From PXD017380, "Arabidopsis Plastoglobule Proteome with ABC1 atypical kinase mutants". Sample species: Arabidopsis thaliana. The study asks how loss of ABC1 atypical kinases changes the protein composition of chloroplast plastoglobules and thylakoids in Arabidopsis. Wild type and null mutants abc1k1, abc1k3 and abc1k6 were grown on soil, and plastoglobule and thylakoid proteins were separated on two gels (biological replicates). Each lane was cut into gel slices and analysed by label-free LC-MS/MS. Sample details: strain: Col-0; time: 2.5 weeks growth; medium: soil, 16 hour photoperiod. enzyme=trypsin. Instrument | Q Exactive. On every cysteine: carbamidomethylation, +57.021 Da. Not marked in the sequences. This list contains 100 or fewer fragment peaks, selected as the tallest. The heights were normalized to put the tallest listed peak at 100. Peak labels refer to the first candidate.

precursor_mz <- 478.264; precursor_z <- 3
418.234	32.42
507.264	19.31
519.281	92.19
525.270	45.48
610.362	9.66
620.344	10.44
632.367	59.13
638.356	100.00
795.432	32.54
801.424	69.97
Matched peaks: {"638.36": "b6", "519.28": "y5", "801.42": "b7", "632.37": "y6", "525.27": "b5", "795.43": "y7", "418.23": "y4", "507.26": "b5-H2O", "620.34": "b6-H2O", "610.36": "a6"}
Sequence: KPDPSIYITAAEK (90%)
Formula: C65H105N15O21
Calculated monoisotopic mass: 1431.7609 Da
Explained intensity: 100%
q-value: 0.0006
Order not shown by the fragments: K1-S5, A10-K13